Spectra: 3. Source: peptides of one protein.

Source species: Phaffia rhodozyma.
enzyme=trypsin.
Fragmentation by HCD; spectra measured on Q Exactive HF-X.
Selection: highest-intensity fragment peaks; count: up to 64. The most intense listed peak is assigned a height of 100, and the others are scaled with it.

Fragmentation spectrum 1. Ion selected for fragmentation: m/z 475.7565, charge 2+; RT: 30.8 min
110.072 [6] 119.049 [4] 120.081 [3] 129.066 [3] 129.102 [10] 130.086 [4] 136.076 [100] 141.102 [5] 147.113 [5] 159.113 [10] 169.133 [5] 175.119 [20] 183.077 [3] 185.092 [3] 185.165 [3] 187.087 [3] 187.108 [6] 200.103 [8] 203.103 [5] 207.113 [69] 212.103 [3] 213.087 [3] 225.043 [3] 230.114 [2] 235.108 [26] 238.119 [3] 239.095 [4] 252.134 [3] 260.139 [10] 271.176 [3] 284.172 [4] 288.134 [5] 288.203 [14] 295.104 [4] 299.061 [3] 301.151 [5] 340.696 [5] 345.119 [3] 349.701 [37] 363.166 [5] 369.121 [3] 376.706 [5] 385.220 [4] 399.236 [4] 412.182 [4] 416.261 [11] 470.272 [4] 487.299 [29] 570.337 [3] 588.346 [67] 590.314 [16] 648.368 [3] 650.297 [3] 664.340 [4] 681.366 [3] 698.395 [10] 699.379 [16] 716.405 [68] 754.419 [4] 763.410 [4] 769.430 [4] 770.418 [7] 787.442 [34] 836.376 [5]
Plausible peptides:
- YAQTAQIR (secure)
Fragment assignments:
175.119  y1
288.203  y2
416.261  y3
487.299  y4
588.346  y5
716.405  y6
787.442  y7
235.108  b2
363.166  b3
271.176  y2-17
399.236  y3-17
470.272  y4-17
570.337  y5-18
698.395  y6-18
699.379  y6-17
349.701  y6-18^2+
769.430  y7-18
770.418  y7-17
385.220  y7-18^2+
207.113  a2
200.103  AQ internal
212.103  QT-18 internal
230.114  QT internal
301.151  AQT internal
136.076  Y immonium

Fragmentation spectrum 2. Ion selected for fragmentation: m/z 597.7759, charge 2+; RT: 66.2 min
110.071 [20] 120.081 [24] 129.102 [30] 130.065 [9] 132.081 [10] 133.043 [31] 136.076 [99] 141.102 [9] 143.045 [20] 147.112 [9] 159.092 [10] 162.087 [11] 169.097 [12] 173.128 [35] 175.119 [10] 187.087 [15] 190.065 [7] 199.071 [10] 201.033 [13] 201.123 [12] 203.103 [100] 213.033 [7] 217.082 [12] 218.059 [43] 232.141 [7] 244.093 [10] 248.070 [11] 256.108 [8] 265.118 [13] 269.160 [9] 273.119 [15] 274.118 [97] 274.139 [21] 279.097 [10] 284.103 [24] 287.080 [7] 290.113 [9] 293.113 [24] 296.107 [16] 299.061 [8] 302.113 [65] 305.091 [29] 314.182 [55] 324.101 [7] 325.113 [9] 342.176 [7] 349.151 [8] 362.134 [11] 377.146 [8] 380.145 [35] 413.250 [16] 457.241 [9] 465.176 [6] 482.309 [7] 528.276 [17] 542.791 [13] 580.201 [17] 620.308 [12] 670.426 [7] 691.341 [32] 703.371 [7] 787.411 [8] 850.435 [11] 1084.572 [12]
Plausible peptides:
- DWYDVK[+114.0429]APS (secure)
Fragment assignments:
203.103  y2
274.139  y3
302.113  b2
465.176  b3
580.201  b4
284.103  b2-18
274.118  a2
413.250  VK[+114.0429]A internal
457.241  DVK[+114.0429] internal
528.276  DVK[+114.0429]A internal
136.076  Y immonium
159.092  W immonium

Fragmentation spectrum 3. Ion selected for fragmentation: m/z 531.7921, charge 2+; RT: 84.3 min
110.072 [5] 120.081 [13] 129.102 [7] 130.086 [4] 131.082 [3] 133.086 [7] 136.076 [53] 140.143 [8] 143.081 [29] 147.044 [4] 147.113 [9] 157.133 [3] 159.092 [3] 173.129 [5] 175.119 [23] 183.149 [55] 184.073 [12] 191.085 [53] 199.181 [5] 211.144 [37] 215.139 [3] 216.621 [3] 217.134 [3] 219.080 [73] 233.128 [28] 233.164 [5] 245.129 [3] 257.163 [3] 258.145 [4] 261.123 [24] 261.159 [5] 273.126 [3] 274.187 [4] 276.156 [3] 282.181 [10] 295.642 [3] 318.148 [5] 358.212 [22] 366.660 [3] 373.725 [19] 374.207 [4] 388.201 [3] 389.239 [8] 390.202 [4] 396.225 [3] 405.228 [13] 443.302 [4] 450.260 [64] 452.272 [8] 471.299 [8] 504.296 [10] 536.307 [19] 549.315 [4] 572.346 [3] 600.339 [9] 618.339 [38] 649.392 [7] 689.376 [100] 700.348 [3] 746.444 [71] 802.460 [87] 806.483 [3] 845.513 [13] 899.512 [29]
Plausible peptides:
- YPLANVMVR (secure)
Fragment assignments:
175.119  y1
274.187  y2
405.228  y3
504.296  y4
618.339  y5
689.376  y6
802.460  y7
899.512  y8
450.260  y8^2+
261.123  b2
374.207  b3
257.163  y2-17
388.201  y3-17
233.128  a2
183.149  PL-28 internal
211.144  PL internal
282.181  PLA internal
396.225  PLAN internal
136.076  Y immonium

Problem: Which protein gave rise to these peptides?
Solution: Small ribosomal subunit protein eS1 (RPS1, A0A0F7SNW6).

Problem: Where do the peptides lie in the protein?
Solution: DWYDVKAPS (28-36), YAQTAQIR (155-162), YPLANVMVR (205-213).

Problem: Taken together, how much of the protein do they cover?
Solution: 10%, that is 26 of 258 residues.